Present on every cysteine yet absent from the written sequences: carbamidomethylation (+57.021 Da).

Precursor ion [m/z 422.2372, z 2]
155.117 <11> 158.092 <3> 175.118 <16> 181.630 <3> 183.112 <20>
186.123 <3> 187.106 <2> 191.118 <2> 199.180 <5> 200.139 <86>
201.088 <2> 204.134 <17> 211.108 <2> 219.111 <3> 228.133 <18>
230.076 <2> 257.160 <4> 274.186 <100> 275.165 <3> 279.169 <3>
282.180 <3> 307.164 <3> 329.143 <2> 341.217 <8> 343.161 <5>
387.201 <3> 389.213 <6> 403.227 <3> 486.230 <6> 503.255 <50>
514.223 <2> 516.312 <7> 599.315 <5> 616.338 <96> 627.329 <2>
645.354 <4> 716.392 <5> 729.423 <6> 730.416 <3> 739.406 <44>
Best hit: NLINDVR (99%)
Elemental formula: C35H62N12O12 | Monoisotopic mass: 842.4610 Da | Precursor error: -1.4 ppm | Organism: Saccharomyces cerevisiae | Neutral mass: 842.460 Da
Marked peaks: 175.118 -> y1 | 274.186 -> y2 | 389.213 -> y3 | 503.255 -> y4 | 616.338 -> y5 | 729.423 -> y6 | 228.133 -> b2 | 341.217 -> b3 | 158.092 -> y1-NH3 | 257.160 -> y2-NH3 | 486.230 -> y4-NH3 | 599.315 -> y5-NH3 | 211.108 -> b2-NH3 | 200.139 -> a2 | 230.076 -> int ND | 329.143 -> int NDV | 343.161 -> int IND

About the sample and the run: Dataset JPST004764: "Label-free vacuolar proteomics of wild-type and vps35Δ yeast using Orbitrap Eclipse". The origin of the sample is Saccharomyces cerevisiae. Sample conditions: strain: BY4741; material: isolated vacuoles; genotype: wild type; time: stationary phase. For digestion, trypsin was used. MS2 spectra: HCD, acquired on Orbitrap Eclipse.